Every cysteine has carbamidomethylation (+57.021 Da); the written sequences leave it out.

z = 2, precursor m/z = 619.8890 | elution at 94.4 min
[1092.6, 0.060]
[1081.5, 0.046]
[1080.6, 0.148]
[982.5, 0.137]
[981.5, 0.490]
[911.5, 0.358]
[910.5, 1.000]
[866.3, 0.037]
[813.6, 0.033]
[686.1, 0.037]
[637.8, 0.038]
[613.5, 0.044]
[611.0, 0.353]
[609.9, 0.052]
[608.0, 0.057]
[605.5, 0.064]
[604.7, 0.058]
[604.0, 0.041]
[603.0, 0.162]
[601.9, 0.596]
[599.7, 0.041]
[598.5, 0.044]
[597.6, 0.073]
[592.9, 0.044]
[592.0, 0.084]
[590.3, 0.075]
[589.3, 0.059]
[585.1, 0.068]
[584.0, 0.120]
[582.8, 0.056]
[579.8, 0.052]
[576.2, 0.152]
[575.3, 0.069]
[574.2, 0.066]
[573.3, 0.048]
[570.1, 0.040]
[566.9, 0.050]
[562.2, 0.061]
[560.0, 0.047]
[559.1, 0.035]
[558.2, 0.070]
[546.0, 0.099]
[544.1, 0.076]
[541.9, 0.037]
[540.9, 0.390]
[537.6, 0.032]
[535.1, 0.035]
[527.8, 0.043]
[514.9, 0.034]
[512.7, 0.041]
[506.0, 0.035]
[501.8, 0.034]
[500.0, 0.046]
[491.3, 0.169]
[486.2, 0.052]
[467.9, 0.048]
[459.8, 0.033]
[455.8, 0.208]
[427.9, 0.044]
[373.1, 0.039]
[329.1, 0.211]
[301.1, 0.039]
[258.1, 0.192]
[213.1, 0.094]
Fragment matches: b3 (258.1); a4 (301.1); b4 (329.1); y3 (373.1); y8^2 (455.8); y4 (486.2); y9^2 (491.3); y10^2 (540.9); y11^2 (576.2); parent-18^2 (611.0); y8 (910.5); y8 isotope (911.5); y9 (981.5); y9 isotope (982.5); y10 (1080.6); y10 isotope (1081.5); b11 (1092.6)
Proposed sequence: SAVAPVDLILLK
Reliability: secure
PTMs: none
Molecular formula: C58H103N13O16
Precursor error: -0.9 ppm
Share of listed intensity explained: 56%
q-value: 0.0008
Protein match: Regulatory ATPase RavA (ravA, Q8XAX4)
Measured neutral mass: 1237.763 Da

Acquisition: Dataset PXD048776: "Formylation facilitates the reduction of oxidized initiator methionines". The sample was obtained from Escherichia coli. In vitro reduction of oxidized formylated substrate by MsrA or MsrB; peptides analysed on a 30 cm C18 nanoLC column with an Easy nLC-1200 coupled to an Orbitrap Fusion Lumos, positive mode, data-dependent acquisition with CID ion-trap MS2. Conditions of this sample: method: C18 nanoLC, Orbitrap Fusion Lumos, positive mode, DDA CID. Digest: trypsin. The peptide ions were fragmented by CID. Fragment tolerance: 0.5 m/z.